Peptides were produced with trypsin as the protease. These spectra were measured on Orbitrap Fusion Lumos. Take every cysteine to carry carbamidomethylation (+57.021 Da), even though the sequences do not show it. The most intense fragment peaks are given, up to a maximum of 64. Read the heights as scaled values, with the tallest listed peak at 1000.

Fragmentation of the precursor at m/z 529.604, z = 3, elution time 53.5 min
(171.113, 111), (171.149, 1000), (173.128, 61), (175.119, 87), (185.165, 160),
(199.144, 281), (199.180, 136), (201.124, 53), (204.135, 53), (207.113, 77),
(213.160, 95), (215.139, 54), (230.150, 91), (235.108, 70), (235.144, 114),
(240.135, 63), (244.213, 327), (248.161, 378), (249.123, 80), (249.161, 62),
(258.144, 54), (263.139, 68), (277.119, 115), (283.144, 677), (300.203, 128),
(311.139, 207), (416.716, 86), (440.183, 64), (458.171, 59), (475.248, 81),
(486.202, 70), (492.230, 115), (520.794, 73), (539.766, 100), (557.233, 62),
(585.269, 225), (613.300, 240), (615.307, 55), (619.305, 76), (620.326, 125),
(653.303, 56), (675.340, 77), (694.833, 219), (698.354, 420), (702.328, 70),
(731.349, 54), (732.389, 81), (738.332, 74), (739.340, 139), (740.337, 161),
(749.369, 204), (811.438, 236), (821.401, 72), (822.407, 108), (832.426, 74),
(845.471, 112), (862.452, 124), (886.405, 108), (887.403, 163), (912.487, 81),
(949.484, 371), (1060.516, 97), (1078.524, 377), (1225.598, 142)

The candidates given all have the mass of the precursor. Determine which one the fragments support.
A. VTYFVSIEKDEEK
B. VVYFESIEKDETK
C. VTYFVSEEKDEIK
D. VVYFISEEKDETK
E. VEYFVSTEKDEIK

B
Ion types: b and y; matched: 1 for A, 13 for B, 1 for C, 10 for D and 3 for E.

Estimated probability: 0.99
Peaks accounted for: a2 = 171.149, YF-CO internal = 283.144, y2 = 248.161, y9 = 1078.524, y8 = 949.484, b2 = 199.144, y10^2 = 613.300, y11^2 = 694.833, YF internal = 311.139, y6 = 749.369, y10 = 1225.598, y5 = 620.326, y7 = 862.452, FE internal = 277.119, y4 = 492.230, VY-CO internal = 235.144, y9^2 = 539.766, y9-H2O = 1060.516, y2-H2O = 230.150, y8^2 = 475.248, FE-CO internal = 249.123, VY internal = 263.139, YFE internal = 440.183, EK-H2O internal = 240.135, SI-CO internal = 173.128, EK internal = 258.144, SI internal = 201.124